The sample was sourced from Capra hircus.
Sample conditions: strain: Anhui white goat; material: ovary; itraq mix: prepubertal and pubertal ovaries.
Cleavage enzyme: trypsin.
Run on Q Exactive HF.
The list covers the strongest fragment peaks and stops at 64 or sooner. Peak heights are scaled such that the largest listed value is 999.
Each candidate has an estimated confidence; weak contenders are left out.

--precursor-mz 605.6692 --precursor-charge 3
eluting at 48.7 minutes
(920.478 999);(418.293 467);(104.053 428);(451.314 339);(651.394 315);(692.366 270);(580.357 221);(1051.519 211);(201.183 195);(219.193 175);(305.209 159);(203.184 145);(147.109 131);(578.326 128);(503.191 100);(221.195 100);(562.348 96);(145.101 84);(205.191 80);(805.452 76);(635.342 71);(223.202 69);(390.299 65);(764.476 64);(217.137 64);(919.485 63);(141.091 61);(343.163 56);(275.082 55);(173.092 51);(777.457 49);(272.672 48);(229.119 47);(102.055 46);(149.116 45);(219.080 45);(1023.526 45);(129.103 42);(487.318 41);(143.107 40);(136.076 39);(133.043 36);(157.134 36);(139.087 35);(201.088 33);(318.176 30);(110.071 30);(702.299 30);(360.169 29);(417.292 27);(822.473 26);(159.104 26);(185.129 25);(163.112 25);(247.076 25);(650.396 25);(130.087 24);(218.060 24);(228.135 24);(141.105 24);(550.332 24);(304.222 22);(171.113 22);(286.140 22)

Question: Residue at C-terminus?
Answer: Lysine [K].

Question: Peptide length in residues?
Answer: Its length is 11 residues.

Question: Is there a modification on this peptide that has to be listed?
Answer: Yes. The peptide carries the following: an iTRAQ 8-plex tag on the N-terminus, carbamidomethylation on C2 and an iTRAQ 8-plex tag on K11.

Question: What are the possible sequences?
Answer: (itraq8)-IC(cam)GGLDMLAEK(itraq8)
Probability correct: 99%

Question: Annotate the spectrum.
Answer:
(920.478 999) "b(6)+";(418.293 467) "b(1)+";(104.053 428) "imm(M)";(451.314 339) "y(1)+";(651.394 315) "y(3)+";(692.366 270) "b(4)+";(580.357 221) "y(2)+";(1051.519 211) "b(7)+";(201.183 195) "?";(219.193 175) "?";(305.209 159) "tag ion";(203.184 145) "?";(147.109 131) "?";(578.326 128) "b(2)+";(503.191 100) "?";(221.195 100) "?";(562.348 96) "y(2)-H2O+";(145.101 84) "?";(205.191 80) "?";(805.452 76) "b(5)+";(635.342 71) "b(3)+";(223.202 69) "?";(390.299 65) "a(1)+";(764.476 64) "y(4)+";(217.137 64) "?";(919.485 63) "?";(141.091 61) "?";(343.163 56) "?";(275.082 55) "?";(173.092 51) "internal-AE-CO";(777.457 49) "a(5)+";(272.672 48) "?";(229.119 47) "internal-LD";(102.055 46) "imm(E)";(149.116 45) "?";(219.080 45) "?";(1023.526 45) "a(7)+";(129.103 42) "?";(487.318 41) "?";(143.107 40) "?";(136.076 39) "?";(133.043 36) "imm(C(cam))";(157.134 36) "internal-LA-CO";(139.087 35) "?";(201.088 33) "internal-AE";(318.176 30) "?";(110.071 30) "?";(702.299 30) "?";(360.169 29) "?";(417.292 27) "?";(822.473 26) "?";(159.104 26) "?";(185.129 25) "internal-LA";(163.112 25) "?";(247.076 25) "?";(650.396 25) "?";(130.087 24) "?";(218.060 24) "internal-C(cam)G";(228.135 24) "internal-GGL";(141.105 24) "?";(550.332 24) "a(2)+";(304.222 22) "?";(171.113 22) "internal-GL";(286.140 22) "internal-GLD"

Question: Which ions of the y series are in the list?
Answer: y1, y2, y3 and y4.

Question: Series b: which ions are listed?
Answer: b1, b2, b3, b4, b5, b6 and b7.

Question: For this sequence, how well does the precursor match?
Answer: Theoretical m/z = 605.6703, thus error = -1.9 ppm.